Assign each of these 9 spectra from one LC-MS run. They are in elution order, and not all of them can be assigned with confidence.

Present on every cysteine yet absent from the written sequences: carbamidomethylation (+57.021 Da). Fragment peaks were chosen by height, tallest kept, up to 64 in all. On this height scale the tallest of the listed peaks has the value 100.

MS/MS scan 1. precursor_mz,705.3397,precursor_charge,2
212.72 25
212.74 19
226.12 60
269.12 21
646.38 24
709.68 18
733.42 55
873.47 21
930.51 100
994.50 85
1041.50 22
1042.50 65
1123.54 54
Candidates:
- AGGTEGGM[+15.9949]STGTVLR, very likely
Molecular formula: C55H96N18O23S | Order taken from the database: A1-T4, G6-M8, T10-R15
Peak annotations:
269.12,b4-H2O
646.38,y6
733.42,y7
930.51,y10-CH4SO
994.50,y10
1123.54,y11

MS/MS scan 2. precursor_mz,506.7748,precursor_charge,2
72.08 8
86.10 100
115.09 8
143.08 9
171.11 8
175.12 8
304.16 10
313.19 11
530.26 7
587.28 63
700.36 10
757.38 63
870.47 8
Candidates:
- AALGIGPEER, near certain
Molecular formula: C43H73N13O15 | Order taken from the database: P7-E8
Peak annotations:
86.10,immonium L/I
115.09,a2
143.08,b2
171.11,internal LG
175.12,y1
304.16,y2
313.19,b4
530.26,y4
587.28,y5
700.36,y6
757.38,y7
870.47,y8

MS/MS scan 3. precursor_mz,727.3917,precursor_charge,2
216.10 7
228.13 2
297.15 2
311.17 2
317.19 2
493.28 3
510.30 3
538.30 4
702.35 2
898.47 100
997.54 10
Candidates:
- AGINTVPVGQAEAAR, very likely
Molecular formula: C61H104N20O21 | Order taken from the database: A1-T5, P7-V8, G9-E12, A13-R15
Peak annotations:
216.10,internal NT
228.13,internal IN
317.19,y3
538.30,b6-H2O
702.35,y7
898.47,y9
997.54,y10

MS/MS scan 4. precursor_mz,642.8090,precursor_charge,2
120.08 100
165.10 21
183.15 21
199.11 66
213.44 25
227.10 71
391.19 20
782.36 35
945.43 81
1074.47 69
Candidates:
- IPEYYIDSER, very likely
Molecular formula: C58H85N13O20 | Order taken from the database: I1-P2, Y5-D7, S8-R10
Peak annotations:
183.15,a2
199.11,internal PE-CO
227.10,internal PE
391.19,y3
782.36,y6
945.43,y7
1074.47,y8

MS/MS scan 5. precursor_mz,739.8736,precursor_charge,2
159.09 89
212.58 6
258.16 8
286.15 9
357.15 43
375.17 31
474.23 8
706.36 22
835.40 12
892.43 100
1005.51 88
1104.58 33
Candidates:
- TSWVIGEGNNFVR, very likely
Molecular formula: C66H99N19O20 | Order taken from the database: T1-W3, G8-R13
Peak annotations:
159.09,immonium W
258.16,internal WV-CO
286.15,internal WV
357.15,b3-H2O
375.17,b3
474.23,b4
706.36,y6
835.40,y7
892.43,y8
1005.51,y9
1104.58,y10

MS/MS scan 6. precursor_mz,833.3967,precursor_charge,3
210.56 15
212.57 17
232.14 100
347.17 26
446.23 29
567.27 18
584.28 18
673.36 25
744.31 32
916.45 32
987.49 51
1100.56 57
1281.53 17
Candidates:
- SPVNWCPNDQTVLANEQVVDGR, very likely
Molecular formula: C105H164N32O37S | Order taken from the database: S1-W5, P7-V12, N15-E16, Q17-V18, G21-R22
Peak annotations:
232.14,y2
347.17,y3
446.23,y4
584.28,b5
673.36,y6
744.31,b6
916.45,y8
987.49,y9
1100.56,y10
1281.53,b11-H2O

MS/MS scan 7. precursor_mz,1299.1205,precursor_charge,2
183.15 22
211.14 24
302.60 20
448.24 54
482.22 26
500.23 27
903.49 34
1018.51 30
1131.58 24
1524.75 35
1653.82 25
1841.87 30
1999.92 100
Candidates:
- SDSPLVGTGMEGYTAIDAGDVITAEK, toss-up
Peak annotations:
183.15,internal PL-CO
211.14,internal PL
448.24,y4
482.22,b5-H2O
500.23,b5
903.49,y9
1018.51,y10
1131.58,y11

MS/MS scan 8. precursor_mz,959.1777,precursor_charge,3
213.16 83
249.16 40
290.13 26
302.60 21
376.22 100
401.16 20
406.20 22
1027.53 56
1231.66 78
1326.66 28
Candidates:
- IVYIEPDVYRPAIDPEPSTDVFVLK, toss-up
Peak annotations:
213.16,b2
376.22,b3
401.16,internal PSTD
406.20,internal YIE
1231.66,y11

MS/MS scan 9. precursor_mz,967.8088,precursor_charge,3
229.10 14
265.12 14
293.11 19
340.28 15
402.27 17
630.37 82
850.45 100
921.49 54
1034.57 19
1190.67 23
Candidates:
- EYIGSIDAGFQDAMNVGVLAGYPMVGVK, very likely
Molecular formula: C130H201N31O40S2 | Order taken from the database: E1-Y2, I3-V16, G17-V18, G21-Y22, P23-M24, V25-K28
Peak annotations:
229.10,internal PM
265.12,a2
293.11,b2
402.27,y4
630.37,y6
850.45,y8
921.49,y9
1034.57,y10
1190.67,y12

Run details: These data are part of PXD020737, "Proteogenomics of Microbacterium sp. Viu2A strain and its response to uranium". The origin of the sample is Microbacterium sp. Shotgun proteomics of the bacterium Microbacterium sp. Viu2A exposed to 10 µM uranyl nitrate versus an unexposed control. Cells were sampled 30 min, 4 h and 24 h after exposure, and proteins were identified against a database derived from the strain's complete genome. Sample details: strain: Viu2A. The protease here was trypsin. Instrument = Q Exactive HF.